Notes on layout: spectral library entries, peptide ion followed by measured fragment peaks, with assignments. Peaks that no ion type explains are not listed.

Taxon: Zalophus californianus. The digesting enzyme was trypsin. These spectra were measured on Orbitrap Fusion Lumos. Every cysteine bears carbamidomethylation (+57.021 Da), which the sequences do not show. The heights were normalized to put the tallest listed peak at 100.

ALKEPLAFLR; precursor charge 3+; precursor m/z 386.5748
120.080: 40 <F immonium>,
157.133: 29 <a2>,
158.092: 10 <y1-NH3>,
175.119: 56 <y1>,
185.128: 9 <b2>,
191.117: 13 <internal-AF-CO>,
219.113: 11 <internal-AF>,
240.134: 12 <internal-KE-H2O>,
242.186: 6 <internal-LK>,
258.145: 6 <internal-KE>,
261.160: 5 <b5-H2O++>,
271.177: 22 <y2-NH3>,
288.203: 31 <y2>,
313.222: 7 <b3>,
337.187: 10 <internal-KEP-H2O>,
355.198: 9 <internal-KEP>,
371.229: 6 <internal-LKE>,
418.245: 6 <y3-NH3>,
424.256: 17 <b4-H2O>,
435.271: 55 <y3>,
442.266: 31 <b4>,
468.282: 10 <internal-LKEP>,
489.283: 4 <y4-NH3>,
506.309: 100 <y4>,
539.319: 21 <b5>,
619.394: 7 <y5>,
652.403: 5 <b6>,
716.445: 23 <y6>,
845.486: 7 <y7>
Match confidence: 99%

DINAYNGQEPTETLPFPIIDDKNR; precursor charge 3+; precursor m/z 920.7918
158.093: 5 <y1-NH3>,
175.119: 5 <y1>,
183.150: 7 <internal-LP-CO>,
186.088: 8 <internal-NA>,
201.124: 40 <a2>,
211.145: 6 <internal-LP>,
217.135: 6 <internal-PF-CO>,
229.119: 13 <b2>,
245.129: 4 <internal-PF>,
310.141: 6 <internal-EPT-H2O>,
328.152: 5 <internal-EPT>,
343.163: 26 <b3>,
349.152: 5 <internal-NAY>,
414.200: 18 <b4>,
417.259: 14 <y3>,
429.197: 7 <internal-PTET>,
485.772: 16 <y8++>,
532.285: 13 <y4>,
542.283: 4 <internal-PTETL>,
607.833: 4 <y10++>,
647.313: 10 <y5>,
760.398: 16 <y6>,
873.476: 4 <y7>,
878.468: 6 <y15++>,
970.535: 45 <y8>,
1117.599: 8 <y9>,
1197.634: 6 <y10-NH3>,
1214.656: 100 <y10>,
1327.741: 11 <y11>,
1428.778: 8 <y12>,
1755.930: 12 <y15>
Match confidence: 99%

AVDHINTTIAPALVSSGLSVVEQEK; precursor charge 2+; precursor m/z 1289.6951
225.099: 13 <internal-DH-CO>,
253.094: 13 <internal-DH>,
282.182: 12 <internal-IAP>,
366.179: 11 <internal-DHI>,
381.251: 11 <internal-PALV>,
386.205: 13 <y3-H2O>,
387.190: 15 <y3-NH3>,
395.205: 50 <a4>,
404.216: 14 <y3>,
423.201: 100 <b4>,
508.290: 45 <a5>,
515.248: 14 <y4-H2O>,
533.259: 30 <y4>,
536.285: 72 <b5>,
632.327: 41 <y5>,
650.330: 36 <b6>,
731.396: 17 <y6>,
733.368: 20 <b7-H2O>,
751.380: 26 <b7>,
818.427: 35 <y7>,
834.415: 43 <b8-H2O>,
852.425: 29 <b8>,
937.510: 11 <a9>,
947.499: 49 <b9-H2O>,
965.511: 38 <b9>,
988.536: 20 <y9>,
1018.535: 16 <b10-H2O>,
1036.548: 77 <b10>,
1075.568: 19 <y10>,
1162.601: 43 <y11>,
1204.638: 10 <b12>,
1261.669: 17 <y12>,
1317.725: 11 <b13>,
1374.755: 11 <y13>,
1416.788: 12 <b14>,
1542.844: 86 <y15>,
1613.879: 52 <y16>,
1726.969: 14 <y17>
Match confidence: 99%